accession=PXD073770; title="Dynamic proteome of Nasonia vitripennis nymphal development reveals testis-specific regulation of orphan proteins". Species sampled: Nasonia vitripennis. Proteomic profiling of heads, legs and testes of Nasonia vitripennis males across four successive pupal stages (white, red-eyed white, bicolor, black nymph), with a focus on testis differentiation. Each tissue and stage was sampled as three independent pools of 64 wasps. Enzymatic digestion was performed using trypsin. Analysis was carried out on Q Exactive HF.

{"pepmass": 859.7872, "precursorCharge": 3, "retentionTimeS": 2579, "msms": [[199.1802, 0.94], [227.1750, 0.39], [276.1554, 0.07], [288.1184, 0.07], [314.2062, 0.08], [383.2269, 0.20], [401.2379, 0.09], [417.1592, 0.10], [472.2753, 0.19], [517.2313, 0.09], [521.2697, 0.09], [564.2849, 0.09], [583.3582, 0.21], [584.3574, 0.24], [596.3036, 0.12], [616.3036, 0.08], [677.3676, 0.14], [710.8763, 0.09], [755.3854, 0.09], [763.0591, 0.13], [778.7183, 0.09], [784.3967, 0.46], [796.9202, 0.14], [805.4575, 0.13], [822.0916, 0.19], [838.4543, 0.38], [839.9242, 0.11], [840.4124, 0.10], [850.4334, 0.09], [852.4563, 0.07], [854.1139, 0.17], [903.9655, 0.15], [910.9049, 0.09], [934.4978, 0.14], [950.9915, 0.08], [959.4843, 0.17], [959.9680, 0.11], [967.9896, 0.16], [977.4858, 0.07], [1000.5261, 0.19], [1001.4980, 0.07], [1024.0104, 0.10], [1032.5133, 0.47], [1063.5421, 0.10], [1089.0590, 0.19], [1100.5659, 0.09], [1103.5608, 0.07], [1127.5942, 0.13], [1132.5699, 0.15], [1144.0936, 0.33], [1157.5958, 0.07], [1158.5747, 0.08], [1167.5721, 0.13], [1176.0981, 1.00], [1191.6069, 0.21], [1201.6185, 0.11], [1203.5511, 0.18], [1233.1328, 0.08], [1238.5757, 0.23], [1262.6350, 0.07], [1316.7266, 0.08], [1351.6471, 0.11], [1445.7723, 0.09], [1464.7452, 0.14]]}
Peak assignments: y17^2 (1032.5133); y18^2 (1089.0590); y19^2 (1132.5699); y19^3 (755.3854); y20^3 (784.3967); y21^3 (822.0916); b2 (227.1750); b3 (314.2062); b4 (401.2379); y19-CH4SO^2 (1100.5659); y20-NH3^2 (1167.5721); b4-H2O (383.2269); a2 (199.1802); prec-CH4SO^3 (838.4543); prec-NH3^3 (854.1139)
Proposed peptides:
1. IISSLLQHM[+15.9949]DSLIM[+15.9949]TSSIKHYK | 60%
Neutral mass: 2576.340 Da